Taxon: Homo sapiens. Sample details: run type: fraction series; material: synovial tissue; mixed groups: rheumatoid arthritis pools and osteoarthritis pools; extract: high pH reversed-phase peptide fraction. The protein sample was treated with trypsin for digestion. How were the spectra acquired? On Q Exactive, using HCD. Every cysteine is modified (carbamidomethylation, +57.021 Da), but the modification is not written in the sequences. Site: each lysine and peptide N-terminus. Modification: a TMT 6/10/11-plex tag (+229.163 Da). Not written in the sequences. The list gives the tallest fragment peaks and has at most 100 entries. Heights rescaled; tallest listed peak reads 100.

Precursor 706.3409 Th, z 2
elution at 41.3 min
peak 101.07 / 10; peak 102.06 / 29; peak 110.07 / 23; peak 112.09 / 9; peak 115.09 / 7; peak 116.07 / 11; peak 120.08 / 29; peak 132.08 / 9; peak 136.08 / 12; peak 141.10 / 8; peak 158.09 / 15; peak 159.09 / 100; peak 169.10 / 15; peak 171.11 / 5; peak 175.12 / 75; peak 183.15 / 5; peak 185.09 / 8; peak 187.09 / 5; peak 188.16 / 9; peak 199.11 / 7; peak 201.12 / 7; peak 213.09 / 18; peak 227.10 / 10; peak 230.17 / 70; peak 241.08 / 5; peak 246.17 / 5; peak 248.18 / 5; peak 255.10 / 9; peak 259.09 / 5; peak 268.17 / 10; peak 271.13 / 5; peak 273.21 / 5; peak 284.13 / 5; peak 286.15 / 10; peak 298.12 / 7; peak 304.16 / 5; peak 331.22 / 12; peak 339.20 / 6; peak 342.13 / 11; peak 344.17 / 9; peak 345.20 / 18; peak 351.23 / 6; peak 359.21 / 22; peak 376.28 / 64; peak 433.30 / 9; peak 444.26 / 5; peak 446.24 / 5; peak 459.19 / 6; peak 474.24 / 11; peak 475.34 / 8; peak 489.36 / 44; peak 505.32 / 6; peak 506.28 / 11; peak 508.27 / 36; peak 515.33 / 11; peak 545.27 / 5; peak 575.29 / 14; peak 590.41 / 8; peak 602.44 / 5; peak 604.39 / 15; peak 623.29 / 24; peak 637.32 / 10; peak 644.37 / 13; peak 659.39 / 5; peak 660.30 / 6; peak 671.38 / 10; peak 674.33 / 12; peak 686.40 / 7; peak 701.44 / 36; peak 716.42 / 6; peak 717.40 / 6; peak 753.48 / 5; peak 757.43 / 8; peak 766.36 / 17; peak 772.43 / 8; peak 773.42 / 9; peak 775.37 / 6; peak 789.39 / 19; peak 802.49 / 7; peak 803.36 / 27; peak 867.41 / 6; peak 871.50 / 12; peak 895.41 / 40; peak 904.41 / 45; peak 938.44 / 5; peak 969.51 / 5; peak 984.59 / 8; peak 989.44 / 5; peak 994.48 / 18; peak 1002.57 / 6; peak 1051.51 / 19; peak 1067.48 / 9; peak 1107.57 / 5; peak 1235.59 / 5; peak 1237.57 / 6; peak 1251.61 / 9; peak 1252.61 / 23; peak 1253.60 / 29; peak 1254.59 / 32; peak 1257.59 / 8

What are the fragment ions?
175.12 = y1 +R | 508.27 = y3 +FW | 623.29 = y4 +D | 938.44 = y7 +TVD | 1067.48 = y8 +E | 345.20 = b1 +D | 474.24 = b2 +E | 575.29 = b3 +T | 789.39 = b5 +VD | 904.41 = b6 +D | 158.09 = y1-NH3 | 344.17 = y2-NH3 | 102.06 = imm E | 112.09 = imm R-NH3 | 120.08 = imm F | 159.09 = imm W | 230.17 = cleaved tag

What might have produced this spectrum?
1. DETVDDFWR, near certain
Looks chimeric with: EFMEEVIQR/2 at m/z 705.37, with 506.28 = b2 | 515.33 = y4 | 637.32 = b3 | 766.36 = b4 | 773.42 = y6 | 895.41 = b5 | 994.48 = b6